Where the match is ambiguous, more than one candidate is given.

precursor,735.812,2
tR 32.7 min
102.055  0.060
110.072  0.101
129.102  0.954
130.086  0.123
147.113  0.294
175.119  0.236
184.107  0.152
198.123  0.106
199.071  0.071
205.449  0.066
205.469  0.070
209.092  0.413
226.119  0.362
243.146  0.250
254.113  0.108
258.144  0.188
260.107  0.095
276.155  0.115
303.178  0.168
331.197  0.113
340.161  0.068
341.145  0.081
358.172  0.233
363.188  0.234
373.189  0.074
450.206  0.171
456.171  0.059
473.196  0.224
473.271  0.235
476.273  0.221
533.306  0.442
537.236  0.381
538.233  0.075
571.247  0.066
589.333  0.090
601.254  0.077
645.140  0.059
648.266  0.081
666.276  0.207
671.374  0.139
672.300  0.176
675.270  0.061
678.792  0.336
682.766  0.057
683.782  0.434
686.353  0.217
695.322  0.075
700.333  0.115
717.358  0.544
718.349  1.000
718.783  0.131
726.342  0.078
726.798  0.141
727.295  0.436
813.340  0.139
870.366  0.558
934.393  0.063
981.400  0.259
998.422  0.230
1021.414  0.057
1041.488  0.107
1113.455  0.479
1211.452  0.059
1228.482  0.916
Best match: NKDDQGFESC[+71.0371]EK
Confidence: high, 90%
Not ruled out: -
Theoretical neutral mass: 1469.6093 Da
Bonds covered: 11 of 11
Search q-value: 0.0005
Source protein: Little elongation complex subunit 2 (ICE2, Q659A1)
Residues: 483-494
Species: Homo sapiens
Assigned peaks:
102.055,E immonium
129.102,y1-H2O
130.086,y1-NH3
147.113,y1
226.119,b2-NH3
243.146,b2
258.144,y2-H2O
276.155,y2
340.161,b3-H2O
341.145,b3-NH3
358.172,b3
450.206,y3
456.171,b4-NH3
473.196,b4
537.236,y4
601.254,b5
648.266,y5-H2O
666.276,y5
678.792,y11++
726.798,precursor-H2O++
727.295,precursor-NH3++
813.340,y6
870.366,y7
934.393,b8
981.400,y8-NH3
998.422,y8
1021.414,b9
1113.455,y9
1211.452,y10-NH3
1228.482,y10

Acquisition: Biological source: Homo sapiens. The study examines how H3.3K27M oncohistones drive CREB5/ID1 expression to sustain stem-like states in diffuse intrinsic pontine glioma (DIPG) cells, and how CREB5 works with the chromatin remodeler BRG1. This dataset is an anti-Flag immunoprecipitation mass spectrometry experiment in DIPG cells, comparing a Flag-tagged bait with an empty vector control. Proteins were proteolysed with trypsin. MS instrument: Q Exactive HF | fragmentation: HCD.